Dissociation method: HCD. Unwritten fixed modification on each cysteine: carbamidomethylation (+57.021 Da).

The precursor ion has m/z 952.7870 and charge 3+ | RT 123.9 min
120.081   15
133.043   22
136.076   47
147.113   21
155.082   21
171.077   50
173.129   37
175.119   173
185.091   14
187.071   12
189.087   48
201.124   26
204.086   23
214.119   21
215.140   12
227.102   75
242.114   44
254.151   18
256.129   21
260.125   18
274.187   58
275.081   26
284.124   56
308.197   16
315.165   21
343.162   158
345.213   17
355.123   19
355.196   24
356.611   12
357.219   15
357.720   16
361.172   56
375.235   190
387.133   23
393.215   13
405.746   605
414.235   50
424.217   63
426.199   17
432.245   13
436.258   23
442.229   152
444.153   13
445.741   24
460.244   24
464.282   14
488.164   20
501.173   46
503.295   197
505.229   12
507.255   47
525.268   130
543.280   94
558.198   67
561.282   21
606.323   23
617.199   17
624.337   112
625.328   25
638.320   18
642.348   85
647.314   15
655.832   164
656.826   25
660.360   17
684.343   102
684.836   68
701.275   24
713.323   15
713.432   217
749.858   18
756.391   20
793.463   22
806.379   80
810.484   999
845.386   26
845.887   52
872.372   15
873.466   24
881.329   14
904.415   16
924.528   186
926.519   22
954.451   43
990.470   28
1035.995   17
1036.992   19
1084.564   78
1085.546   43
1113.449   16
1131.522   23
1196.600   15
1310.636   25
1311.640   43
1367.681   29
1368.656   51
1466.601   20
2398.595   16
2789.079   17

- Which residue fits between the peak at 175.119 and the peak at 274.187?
  The separation is 99.068, consistent with valine (V) at residue mass 99.068.

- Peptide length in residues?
  26 amino acid residues.

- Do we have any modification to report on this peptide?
  The answer is no.

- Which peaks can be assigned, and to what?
  133.043: immonium C(cam), 155.082: int GP, 171.077: b2-H2O, 173.129: int TV-CO, 175.119: y1, 187.071: int EG, 189.087: b2, 201.124: int TV, 214.119: int VN, 227.102: int PE, 242.114: b3-H2O, 260.125: b3, 274.187: y2, 275.081: int CN, 284.124: int EGP, 308.197: int PPI, 315.165: int TVN, 343.162: b4-H2O, 357.219: y6(2+), 361.172: b4, 375.235: y3, 387.133: int PEC, 405.746: y7(2+), 414.235: int VTVN, 432.245: a5, 436.258: int PPIQ, 442.229: b5-H2O, 444.153: int GPEC, 460.244: b5, 488.164: int EDQD, 503.295: y4, 543.280: b6-H2O, 561.282: b6, 642.348: b7-H2O, 647.314: y11-NH3(2+), 655.832: y11(2+), 660.360: b7, 684.343: y12(2+), 713.432: y6, 756.391: b8-H2O, 793.463: y7-NH3, 806.379: y14(2+), 810.484: y7, 873.466: b9, 924.528: y8, 1084.564: y9, 1367.681: y12

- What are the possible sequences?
  STATVTVNVEDQDEGPECNPPIQTVR
Posterior probability: 99%

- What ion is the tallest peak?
  m/z 810.484 represents y7, namely the last 7 residues (PPIQTVR), charge 1+.

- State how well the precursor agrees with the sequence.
  m/z calculated: 952.7821. Resulting error: +5.2 ppm.

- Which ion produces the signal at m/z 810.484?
  The ion at m/z 810.484 is y7, corresponding to the last 7 residues (PPIQTVR), charge 1+.

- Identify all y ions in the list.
  y1, y2, y3, y4, y6, y7, y8, y9, y11, y12 and y14.